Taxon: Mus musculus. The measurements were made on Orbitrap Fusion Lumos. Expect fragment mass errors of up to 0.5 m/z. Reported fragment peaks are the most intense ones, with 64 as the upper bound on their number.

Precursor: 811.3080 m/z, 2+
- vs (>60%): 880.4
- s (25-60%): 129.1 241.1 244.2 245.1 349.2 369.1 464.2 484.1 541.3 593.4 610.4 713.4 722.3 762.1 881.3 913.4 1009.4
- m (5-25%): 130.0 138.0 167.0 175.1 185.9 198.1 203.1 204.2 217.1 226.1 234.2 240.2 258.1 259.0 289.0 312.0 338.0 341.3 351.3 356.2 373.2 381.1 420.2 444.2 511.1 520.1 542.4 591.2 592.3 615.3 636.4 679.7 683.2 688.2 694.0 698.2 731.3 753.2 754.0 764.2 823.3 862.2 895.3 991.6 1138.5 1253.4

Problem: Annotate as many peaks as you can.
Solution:
m/z 175.1: y1
m/z 349.2: y3
m/z 464.2: y4
m/z 593.4: y5
m/z 722.3: y6
m/z 823.3: y7
m/z 880.4: y8
m/z 1009.4: y9
m/z 1138.5: y10
m/z 1253.4: y11
m/z 241.1: b2
m/z 369.1: b3
m/z 484.1: b4
m/z 341.3: a3
m/z 881.3: y8+i

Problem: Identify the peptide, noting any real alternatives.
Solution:
* (-17.03)-QEQDEEGTEEDSSR: near certain, 99%

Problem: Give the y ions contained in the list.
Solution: y1, y3, y4, y5, y6, y7, y8, y9, y10 and y11.

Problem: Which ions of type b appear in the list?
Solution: b2, b3 and b4.